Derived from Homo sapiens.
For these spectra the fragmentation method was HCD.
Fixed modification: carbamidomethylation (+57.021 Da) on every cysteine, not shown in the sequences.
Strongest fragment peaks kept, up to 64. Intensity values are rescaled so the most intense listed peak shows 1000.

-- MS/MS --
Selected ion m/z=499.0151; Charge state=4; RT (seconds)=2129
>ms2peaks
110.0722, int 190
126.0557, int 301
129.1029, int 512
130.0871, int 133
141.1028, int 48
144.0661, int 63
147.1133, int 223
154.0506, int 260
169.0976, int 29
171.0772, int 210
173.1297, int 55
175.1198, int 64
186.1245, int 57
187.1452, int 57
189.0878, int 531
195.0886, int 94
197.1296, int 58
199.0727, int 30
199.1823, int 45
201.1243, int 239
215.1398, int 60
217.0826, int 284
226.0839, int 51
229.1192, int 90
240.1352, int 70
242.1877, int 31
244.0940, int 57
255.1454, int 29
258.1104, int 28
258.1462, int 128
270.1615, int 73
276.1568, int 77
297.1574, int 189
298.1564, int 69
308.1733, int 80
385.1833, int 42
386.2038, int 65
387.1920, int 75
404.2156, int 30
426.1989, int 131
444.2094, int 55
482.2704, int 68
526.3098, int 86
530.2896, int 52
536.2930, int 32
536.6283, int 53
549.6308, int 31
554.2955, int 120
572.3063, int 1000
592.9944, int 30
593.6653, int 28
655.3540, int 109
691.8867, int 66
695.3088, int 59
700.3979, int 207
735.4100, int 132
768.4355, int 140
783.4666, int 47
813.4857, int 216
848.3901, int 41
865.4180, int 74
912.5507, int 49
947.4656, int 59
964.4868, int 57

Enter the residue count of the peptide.
It contains 18 residues.

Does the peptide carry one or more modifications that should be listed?
No.

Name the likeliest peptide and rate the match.
SELGHSLNENVLKPAQEK
Estimated confidence: 99%

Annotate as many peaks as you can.
y1 147.1133
y2 276.1568
y3 404.2156
y5 572.3063
y6 700.3979
y7 813.4857
y8 912.5507
y12^2+ 691.8867
y13^2+ 735.4100
y14^3+ 536.2930
y16^3+ 592.9944
b2 217.0826
b4 387.1920
y1-H2O 129.1029
y1-NH3 130.0871
y2-H2O 258.1462
y3-H2O 386.2038
y5-H2O 554.2955
b2-H2O 199.0727
a2 189.0878
int. PA-CO 141.1028
int. PA 169.0976
int. SL-CO 173.1297
int. GH 195.0886
int. SL 201.1243
int. NE-H2O 226.0839
int. LK 242.1877
int. NE 244.0940
int. QE 258.1104
int. PAQ 297.1574
int. LGH 308.1733
int. PAQE 426.1989
int. SLNE 444.2094
imm H 110.0722
y14^3+ iso1 536.6283

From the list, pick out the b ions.
b2 and b4.

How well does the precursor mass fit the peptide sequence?
A theoretical m/z of 499.0142 puts the error at +1.8 ppm.

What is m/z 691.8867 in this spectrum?
m/z 691.8867, ion y12^2+, the last 12 residues (LNENVLKPAQEK), charge 2+.

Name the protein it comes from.
ADP-ribosylation factor GTPase-activating protein 1 (ARFGAP1, Q8N6T3), residues 241 to 258.